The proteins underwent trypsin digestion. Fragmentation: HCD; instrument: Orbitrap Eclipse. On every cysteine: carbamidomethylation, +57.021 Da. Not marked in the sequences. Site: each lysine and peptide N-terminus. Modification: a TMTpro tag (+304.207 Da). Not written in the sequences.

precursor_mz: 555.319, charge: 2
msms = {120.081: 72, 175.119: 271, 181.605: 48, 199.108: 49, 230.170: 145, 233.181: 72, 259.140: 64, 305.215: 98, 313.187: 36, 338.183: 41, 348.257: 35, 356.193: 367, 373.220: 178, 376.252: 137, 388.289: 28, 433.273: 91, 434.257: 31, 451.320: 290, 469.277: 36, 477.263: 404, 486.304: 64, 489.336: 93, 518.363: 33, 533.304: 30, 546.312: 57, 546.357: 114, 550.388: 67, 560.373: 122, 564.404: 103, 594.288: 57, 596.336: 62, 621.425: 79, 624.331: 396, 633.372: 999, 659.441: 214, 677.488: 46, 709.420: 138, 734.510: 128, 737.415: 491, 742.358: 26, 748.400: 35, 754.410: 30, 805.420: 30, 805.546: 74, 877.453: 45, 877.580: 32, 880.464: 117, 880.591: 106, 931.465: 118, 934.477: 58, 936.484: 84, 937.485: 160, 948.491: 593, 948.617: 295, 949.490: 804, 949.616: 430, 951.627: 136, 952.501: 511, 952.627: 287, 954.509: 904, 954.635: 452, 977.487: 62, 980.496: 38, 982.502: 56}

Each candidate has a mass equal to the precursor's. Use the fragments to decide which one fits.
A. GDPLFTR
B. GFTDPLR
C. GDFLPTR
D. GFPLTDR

C, peptide GDFLPTR.

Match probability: 98%
Explained peaks:
mz,ion
633.372,y5
737.415,b4
477.263,b2
624.331,b3
356.193,y3-NH3
175.119,y1
373.220,y3
709.420,a4
305.215,cleaved tag
120.081,F immonium
259.140,y2-NH3
486.304,y4
596.336,a3
546.312,p-H2O^2
469.277,y4-NH3
748.400,y6